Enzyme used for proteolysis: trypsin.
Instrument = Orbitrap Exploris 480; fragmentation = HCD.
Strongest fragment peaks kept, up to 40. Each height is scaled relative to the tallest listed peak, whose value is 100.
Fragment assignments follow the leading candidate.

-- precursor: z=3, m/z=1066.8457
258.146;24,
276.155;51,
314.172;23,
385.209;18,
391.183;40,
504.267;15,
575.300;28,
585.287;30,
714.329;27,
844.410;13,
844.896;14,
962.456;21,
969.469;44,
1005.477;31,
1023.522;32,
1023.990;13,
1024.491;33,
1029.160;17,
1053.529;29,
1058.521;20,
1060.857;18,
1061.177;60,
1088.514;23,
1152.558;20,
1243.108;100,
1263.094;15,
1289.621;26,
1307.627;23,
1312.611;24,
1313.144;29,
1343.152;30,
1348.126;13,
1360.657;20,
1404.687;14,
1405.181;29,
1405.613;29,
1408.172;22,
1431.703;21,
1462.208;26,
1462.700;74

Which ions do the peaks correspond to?
- y2, 276.155
- y3, 391.183
- y4, 504.267
- y5, 575.300
- y8, 1023.522
- y9, 1152.558
- y10, 1289.621
- y11, 1360.657
- y12, 1431.703
- y15++, 844.410
- y22++, 1243.108
- y23++, 1307.627
- y24++, 1343.152
- y26+++, 962.456
- y27+++, 1005.477
- y28+++, 1029.160
- b3, 314.172
- b4, 385.209
- b6, 585.287
- b7, 714.329
- b12, 1312.611
- b20++, 1023.990
- b21++, 1088.514
- b23++, 1263.094
- b25++, 1348.126
- b26++, 1404.687
- b27++, 1462.208
- y2-H2O, 258.146
- prec-H2O+++, 1060.857
- prec-NH3+++, 1061.177
- b26++ iso1, 1405.181
- b27++ iso1, 1462.700

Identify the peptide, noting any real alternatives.
LAEAEAEPDKEEAKANAAAHEWYVAIDEK, probability 0.99